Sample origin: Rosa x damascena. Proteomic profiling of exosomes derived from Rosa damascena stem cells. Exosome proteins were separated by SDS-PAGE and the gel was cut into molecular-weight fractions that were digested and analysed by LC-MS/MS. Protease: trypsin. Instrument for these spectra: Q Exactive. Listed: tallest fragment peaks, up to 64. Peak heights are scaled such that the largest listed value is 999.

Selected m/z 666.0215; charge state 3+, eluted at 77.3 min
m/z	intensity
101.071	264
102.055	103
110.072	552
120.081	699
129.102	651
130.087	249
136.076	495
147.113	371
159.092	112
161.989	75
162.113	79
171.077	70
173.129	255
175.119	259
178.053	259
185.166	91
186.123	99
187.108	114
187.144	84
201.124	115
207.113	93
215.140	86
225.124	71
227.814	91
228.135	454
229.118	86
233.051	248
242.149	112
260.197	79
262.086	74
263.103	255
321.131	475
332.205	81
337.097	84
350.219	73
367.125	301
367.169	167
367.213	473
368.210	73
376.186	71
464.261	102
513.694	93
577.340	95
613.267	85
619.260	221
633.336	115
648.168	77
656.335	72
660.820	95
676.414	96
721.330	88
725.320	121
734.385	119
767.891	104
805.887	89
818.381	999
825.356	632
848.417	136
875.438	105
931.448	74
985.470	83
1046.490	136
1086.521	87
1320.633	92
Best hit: LNVHLVPHTHDDVGW(+15.99)LK
Confidence: 0.90
PTMs: oxidation on W15 | Elemental formula: C91H138N26O25 | Calculated mass: 1995.0326 Da | Matched intensity: 28% | Backbone bonds with an ion: 10 of 16 | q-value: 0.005 | Source protein: alpha-mannosidase (RchiOBHm_Chr2g0176481, A0A2P6S6P6) | Position in protein: 38-54 | Precursor neutral mass: 1995.043 Da
Peak annotations: 147.113 (y1) | 260.197 (y2) | 848.417 (y7) | 985.470 (y8) | 1086.521 (y9) | 1320.633 (y11) | 660.820 (y11^2+) | 228.135 (b2) | 464.261 (b4) | 577.340 (b5) | 676.414 (b6) | 767.891 (b14^2+) | 129.102 (y1-H2O) | 130.087 (y1-NH3) | 350.219 (int. VHL) | 110.072 (immonium H) | 159.092 (immonium W)